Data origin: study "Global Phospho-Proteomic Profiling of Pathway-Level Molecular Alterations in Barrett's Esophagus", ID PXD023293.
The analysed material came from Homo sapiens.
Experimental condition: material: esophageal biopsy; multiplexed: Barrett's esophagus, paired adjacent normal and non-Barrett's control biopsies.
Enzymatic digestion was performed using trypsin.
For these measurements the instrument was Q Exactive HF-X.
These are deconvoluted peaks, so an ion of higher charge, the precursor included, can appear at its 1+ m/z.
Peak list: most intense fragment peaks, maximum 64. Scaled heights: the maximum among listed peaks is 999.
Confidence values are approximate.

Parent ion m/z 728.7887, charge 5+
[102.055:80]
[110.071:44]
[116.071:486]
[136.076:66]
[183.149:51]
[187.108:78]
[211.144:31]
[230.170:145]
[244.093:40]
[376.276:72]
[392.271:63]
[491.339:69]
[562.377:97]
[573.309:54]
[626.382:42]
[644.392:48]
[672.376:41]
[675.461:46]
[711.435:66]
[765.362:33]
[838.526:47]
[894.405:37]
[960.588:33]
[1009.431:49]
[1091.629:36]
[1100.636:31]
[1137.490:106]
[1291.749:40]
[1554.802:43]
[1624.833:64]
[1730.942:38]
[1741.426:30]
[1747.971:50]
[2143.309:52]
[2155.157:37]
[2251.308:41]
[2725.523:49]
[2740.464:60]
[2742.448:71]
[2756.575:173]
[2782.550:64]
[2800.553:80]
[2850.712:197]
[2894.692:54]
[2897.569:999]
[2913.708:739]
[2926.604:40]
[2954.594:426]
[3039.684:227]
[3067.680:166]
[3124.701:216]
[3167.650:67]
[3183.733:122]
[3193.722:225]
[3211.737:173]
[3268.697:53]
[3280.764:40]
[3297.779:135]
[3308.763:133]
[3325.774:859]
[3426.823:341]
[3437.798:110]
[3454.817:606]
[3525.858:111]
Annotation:
116.071 y1
187.108 y2
960.588 b5
1091.629 b6
1291.749 b8
1747.971 b11
2155.157 b14
2725.523 b17
2782.550 b18
1730.942 b11-NH3
3193.722 b23-NH3
102.055 Imm-E
110.071 Imm-H
136.076 Imm-Y
230.170 tag ion
Interpretation: (tmt)-SGK(tmt)QTMLSHYRPFYVNK(tmt)GNGIGSNEAP
Est. probability: 90%
Error: -4.5 ppm | Share of listed intensity explained: 16% | Backbone bonds with an ion: 9 of 26 | Organism: Homo sapiens | Order not shown by the fragments: S1-T5, L7-S8, H9-R11, P12-Y14, V15-K17, N19-E25